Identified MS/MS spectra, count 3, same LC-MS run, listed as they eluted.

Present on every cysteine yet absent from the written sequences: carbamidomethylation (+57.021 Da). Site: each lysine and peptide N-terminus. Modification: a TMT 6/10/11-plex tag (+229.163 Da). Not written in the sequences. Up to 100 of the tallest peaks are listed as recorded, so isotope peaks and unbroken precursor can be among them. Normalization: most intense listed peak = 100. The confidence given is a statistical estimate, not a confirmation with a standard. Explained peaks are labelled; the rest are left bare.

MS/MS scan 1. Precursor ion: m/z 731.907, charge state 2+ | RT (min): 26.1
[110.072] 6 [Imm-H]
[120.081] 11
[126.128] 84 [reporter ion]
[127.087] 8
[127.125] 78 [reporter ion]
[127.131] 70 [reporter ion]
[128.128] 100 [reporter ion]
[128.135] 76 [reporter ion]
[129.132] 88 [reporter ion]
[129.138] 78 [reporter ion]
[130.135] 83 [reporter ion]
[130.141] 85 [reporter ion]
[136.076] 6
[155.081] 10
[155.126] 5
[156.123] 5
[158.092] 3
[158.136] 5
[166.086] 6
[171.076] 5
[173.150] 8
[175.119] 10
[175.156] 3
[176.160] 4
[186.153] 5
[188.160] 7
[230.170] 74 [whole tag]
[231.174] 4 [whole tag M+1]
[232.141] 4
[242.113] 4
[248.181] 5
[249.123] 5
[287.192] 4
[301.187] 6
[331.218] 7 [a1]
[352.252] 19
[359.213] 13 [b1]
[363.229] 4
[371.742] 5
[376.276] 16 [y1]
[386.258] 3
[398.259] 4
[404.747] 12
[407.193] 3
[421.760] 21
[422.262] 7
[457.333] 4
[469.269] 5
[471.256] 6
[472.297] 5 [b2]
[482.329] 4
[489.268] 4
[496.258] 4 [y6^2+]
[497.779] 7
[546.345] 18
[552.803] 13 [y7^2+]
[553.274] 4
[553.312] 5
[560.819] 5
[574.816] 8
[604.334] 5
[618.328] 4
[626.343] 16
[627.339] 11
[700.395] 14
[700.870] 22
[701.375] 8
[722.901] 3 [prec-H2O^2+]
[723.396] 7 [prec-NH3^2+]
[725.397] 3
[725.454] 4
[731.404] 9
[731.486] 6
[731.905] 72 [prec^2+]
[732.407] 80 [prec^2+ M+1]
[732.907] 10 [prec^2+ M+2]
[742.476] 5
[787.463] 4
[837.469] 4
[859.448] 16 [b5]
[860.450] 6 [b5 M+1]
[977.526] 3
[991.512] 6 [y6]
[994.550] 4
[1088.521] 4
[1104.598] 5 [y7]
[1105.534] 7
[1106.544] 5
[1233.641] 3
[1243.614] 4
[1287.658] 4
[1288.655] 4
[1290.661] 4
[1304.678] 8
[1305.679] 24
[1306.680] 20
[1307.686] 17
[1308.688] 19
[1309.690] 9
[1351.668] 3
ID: ELHLDNNK, carrying a sodium ion in place of a proton (+21.982 Da) at an undetermined site (prob. 0.90)

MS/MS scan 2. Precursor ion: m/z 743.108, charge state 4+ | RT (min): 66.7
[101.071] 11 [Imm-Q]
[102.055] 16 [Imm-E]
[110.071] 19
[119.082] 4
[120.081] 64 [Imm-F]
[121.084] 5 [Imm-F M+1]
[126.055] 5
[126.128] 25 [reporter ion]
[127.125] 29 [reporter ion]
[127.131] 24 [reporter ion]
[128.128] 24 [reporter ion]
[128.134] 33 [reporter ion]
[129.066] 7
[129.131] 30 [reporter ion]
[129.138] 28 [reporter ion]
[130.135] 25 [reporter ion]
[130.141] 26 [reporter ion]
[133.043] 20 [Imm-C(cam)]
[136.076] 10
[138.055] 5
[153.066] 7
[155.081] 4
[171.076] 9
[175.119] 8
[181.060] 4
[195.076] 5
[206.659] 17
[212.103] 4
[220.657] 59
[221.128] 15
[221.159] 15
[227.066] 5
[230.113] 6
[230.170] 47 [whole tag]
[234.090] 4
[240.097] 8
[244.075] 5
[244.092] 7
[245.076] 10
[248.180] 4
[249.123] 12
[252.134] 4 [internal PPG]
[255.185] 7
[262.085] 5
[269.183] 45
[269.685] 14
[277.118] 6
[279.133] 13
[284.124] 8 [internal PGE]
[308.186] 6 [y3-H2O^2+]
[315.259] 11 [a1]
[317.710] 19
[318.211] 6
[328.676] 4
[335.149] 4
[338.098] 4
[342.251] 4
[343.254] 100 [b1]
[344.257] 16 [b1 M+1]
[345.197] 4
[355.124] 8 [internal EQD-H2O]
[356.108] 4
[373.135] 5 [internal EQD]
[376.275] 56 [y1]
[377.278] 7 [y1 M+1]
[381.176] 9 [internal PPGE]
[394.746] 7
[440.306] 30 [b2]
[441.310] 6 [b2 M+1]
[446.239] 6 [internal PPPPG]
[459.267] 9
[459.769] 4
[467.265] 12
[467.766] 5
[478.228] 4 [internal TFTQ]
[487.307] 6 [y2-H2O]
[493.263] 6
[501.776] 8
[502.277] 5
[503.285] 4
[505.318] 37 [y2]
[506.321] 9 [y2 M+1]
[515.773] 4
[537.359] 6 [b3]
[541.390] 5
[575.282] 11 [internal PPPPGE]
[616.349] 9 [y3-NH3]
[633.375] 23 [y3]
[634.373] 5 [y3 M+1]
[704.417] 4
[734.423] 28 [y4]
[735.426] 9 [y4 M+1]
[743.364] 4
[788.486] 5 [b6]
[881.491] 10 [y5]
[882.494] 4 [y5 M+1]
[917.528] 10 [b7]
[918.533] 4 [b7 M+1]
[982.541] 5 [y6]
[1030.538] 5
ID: LPPPPGECTFEQDECTFTQEK with an M+1 precursor (prob. 0.99)

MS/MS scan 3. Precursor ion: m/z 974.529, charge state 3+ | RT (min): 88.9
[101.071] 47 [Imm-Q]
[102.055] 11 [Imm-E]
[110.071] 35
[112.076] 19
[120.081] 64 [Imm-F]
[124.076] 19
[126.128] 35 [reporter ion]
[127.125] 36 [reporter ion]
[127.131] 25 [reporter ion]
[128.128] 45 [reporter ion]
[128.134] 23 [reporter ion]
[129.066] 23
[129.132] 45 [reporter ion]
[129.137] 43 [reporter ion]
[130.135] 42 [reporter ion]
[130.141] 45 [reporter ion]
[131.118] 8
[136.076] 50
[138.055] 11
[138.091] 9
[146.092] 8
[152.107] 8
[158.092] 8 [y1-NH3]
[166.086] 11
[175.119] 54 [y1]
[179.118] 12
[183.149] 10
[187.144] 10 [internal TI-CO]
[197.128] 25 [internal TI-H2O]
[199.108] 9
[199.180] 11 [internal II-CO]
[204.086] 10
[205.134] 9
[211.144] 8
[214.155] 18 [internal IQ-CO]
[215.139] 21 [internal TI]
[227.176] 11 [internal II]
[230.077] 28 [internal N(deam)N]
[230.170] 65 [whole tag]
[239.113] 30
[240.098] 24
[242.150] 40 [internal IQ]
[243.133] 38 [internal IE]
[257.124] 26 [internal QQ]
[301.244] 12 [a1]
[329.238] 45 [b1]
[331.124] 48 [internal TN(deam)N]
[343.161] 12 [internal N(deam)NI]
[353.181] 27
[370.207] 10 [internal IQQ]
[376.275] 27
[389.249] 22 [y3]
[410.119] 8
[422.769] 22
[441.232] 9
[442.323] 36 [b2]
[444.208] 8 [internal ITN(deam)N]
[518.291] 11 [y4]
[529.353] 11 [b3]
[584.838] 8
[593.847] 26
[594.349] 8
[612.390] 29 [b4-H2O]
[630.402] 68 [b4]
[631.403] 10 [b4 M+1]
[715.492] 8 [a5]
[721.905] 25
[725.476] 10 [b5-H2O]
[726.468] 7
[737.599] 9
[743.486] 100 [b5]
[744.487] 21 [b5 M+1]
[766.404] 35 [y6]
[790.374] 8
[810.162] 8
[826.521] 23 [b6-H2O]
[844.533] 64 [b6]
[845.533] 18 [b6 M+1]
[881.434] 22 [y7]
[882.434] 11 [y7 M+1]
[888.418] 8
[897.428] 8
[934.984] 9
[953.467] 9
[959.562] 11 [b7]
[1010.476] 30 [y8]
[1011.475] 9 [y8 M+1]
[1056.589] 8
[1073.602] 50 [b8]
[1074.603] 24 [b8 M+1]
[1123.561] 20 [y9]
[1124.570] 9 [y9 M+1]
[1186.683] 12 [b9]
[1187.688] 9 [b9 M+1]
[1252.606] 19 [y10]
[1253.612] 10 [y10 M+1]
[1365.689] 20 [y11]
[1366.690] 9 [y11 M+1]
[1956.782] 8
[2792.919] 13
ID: VISTITN(deam)NIQQIIEIEDTFETLR with an M+1 precursor (prob. 0.90)

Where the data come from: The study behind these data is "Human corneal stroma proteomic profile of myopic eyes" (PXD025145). Sampled organism(s): Homo sapiens. Cross-sectional case-control study comparing the corneal stroma proteome of eyes with low versus high myopia, using lenticules removed during small incision lenticule extraction surgery. Nine eyes per group were pooled into three mixtures per group, labelled with TMT and analysed together in one multiplex split into fractions; key proteins were validated by PRM. Lenticule stroma pooled, SDT lysis, FASP trypsin digestion, TMT labelling (6 channels), high-pH reversed-phase fractionation; nano-LC C18, Q Exactive positive mode, data-dependent top-10 HCD. Experimental condition: run type: fraction series; material: corneal stroma tissue (surgical lenticule); clinical group: myopia; tmt channels: low myopia (3 pools) and high myopia (3 pools); fraction: fraction 5. Proteins were subjected to digestion with trypsin. MS/MS on Q Exactive, fragmentation by HCD.